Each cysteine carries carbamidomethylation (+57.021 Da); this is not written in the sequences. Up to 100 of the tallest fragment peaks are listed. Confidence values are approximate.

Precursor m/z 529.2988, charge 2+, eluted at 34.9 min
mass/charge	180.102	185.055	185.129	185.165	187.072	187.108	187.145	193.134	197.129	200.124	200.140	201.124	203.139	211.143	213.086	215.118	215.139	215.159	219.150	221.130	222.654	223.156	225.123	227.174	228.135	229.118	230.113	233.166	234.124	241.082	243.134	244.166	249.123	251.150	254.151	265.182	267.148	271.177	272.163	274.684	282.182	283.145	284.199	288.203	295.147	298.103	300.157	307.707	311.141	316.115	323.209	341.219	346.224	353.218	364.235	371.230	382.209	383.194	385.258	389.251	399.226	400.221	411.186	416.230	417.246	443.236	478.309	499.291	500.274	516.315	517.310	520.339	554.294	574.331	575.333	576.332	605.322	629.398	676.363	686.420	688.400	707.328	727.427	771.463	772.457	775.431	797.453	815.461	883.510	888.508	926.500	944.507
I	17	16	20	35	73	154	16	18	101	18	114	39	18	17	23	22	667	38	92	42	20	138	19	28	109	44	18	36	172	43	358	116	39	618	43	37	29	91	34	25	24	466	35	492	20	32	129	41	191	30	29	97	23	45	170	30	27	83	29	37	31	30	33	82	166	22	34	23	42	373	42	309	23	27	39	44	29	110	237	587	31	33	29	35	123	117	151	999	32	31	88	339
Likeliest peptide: LEEGLVELR
ID confidence: high, 99%
Calculated monoisotopic mass: 1056.5815 Da | Backbone bonds with an ion: 7 of 8 | Stretches of unproven order: L8-R9
Labelled peaks:
187.072	int(EG)
201.124	int(VE-CO)
215.139	a2
225.123	b2-H2O
229.118	int(VE)
243.134	b2
271.177	y2-NH3
288.203	y2
298.103	int(EEG-H2O)
300.157	int(EGL)
316.115	int(EEG)
399.226	y7-H2O++
400.221	y3-NH3
411.186	b4-H2O
417.246	y3
499.291	y4-NH3
516.315	y4
629.398	y5
686.420	y6
797.453	y7-H2O
815.461	y7
926.500	y8-H2O
944.507	y8

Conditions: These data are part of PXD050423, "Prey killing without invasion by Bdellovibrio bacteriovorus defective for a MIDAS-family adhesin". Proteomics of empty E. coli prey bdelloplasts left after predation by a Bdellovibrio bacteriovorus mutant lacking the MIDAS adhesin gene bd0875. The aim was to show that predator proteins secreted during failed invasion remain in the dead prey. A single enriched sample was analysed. The protease here was trypsin. Which instrument and fragmentation? Q Exactive and HCD.